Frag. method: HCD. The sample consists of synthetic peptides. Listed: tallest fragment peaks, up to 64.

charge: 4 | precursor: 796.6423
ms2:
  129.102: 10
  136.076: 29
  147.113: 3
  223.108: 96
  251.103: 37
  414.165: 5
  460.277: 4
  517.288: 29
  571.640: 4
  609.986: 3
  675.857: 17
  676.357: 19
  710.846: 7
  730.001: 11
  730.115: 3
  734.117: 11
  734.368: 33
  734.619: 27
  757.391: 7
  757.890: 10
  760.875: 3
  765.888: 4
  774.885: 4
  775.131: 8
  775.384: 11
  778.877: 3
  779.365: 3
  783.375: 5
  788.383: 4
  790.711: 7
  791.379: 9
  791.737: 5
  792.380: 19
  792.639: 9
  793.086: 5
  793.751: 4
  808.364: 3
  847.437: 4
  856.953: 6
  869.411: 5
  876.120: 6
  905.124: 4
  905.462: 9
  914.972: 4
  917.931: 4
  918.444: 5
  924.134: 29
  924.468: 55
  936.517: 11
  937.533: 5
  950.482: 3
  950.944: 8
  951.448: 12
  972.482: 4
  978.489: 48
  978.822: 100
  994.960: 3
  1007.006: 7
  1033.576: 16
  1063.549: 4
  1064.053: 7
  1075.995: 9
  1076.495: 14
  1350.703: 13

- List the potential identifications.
  SYYGSSYHIINADAKYPGYPPEHIIAEK
Confidence: 99%

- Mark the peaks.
  129.102 -> y1-H2O, 136.076 -> Imm-Y, 147.113 -> y1, 223.108 -> a2, 251.103 -> b2, 414.165 -> b3, 460.277 -> y4, 517.288 -> y9++, 571.640 -> y15+++, 609.986 -> y16+++, 675.857 -> y12++, 676.357 -> y12++ isotope, 734.117 -> y26++++, 734.368 -> y26++++ isotope, 734.619 -> y26++++ 2nd isotope, 757.391 -> y13++, 757.890 -> y13++ isotope, 774.885 -> y27++++, 775.131 -> y27++++ isotope, 775.384 -> y27++++ 2nd isotope, 792.380 -> parent-NH3++++, 856.953 -> y15++, 876.120 -> y23+++, 905.124 -> y24+++, 905.462 -> y16-H2O++, 924.134 -> y25+++, 924.468 -> y25+++ isotope, 936.517 -> y8, 978.489 -> y26+++, 978.822 -> y26+++ isotope, 1007.006 -> y18++, 1033.576 -> y9, 1063.549 -> y19++, 1064.053 -> y19++ isotope, 1075.995 -> b19++, 1076.495 -> b19++ isotope, 1350.703 -> y12